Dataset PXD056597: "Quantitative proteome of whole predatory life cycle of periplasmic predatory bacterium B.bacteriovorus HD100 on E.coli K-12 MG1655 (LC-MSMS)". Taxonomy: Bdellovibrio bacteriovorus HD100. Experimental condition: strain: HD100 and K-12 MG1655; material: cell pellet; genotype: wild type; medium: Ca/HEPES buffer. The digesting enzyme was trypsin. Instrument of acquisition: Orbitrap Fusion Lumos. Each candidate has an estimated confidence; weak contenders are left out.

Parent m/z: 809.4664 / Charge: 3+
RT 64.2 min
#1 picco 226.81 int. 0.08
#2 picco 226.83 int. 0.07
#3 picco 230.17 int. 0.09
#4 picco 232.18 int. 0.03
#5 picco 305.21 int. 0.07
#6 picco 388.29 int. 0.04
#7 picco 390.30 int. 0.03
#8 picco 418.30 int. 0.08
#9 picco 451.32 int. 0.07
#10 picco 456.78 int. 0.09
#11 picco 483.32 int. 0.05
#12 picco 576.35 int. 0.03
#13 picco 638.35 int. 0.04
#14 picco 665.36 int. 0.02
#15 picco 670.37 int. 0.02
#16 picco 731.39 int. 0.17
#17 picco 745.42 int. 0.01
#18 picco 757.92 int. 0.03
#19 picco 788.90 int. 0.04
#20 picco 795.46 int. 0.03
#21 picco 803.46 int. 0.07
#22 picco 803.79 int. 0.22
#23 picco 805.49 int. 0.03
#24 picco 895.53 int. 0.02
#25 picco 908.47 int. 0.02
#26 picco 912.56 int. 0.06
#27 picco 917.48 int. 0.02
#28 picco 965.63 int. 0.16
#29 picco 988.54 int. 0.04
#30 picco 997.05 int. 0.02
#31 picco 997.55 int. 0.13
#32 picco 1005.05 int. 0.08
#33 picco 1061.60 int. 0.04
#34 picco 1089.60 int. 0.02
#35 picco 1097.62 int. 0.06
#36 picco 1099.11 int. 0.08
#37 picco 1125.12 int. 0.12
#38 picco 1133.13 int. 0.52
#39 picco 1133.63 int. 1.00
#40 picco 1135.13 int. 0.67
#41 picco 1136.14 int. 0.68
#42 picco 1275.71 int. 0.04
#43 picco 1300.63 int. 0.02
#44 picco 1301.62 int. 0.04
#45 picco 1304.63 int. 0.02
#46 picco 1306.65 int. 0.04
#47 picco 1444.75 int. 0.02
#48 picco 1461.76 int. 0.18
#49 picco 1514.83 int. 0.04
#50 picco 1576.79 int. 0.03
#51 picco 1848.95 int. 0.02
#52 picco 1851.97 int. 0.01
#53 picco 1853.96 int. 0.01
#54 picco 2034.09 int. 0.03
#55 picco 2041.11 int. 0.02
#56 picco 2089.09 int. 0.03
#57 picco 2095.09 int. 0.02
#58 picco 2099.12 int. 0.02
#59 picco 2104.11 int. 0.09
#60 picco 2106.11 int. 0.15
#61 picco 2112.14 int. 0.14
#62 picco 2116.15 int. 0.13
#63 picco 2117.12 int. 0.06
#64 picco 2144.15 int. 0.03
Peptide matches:
#1 [TMTpro]-IK[TMTpro]DGESFESAFRK[TMTpro] (0.99)
Modified residues: a TMTpro tag on the N-terminus, a TMTpro tag on K2 and a TMTpro tag on K13
Elemental formula: C91[13C]21H179N21[15N]6O31
Monoisotopic mass: 2425.3787 Da
Bonds covered: 6 of 12
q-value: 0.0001
Neutral mass: 2425.377 Da
Annotation: 305.21: whole tag | 390.30: a1 | 418.30: b1 | 451.32: y1 | 456.78: y5 2+ | 483.32: b3 2+ | 576.35: b5 2+ | 638.35: y8 2+ | 670.37: y12 3+ | 731.39: y10 2+ | 757.92: b8 2+ | 788.90: y11 2+ | 803.46: parent-H2O 3+ | 803.79: parent-NH3 3+ | 895.53: y5-NH3 | 912.56: y5 | 965.63: b3 | 988.54: b12 2+ | 1005.05: y12 2+ | 1275.71: y8 | 1444.75: y10-NH3 | 1461.76: y10 | 1514.83: b8 | 1576.79: y11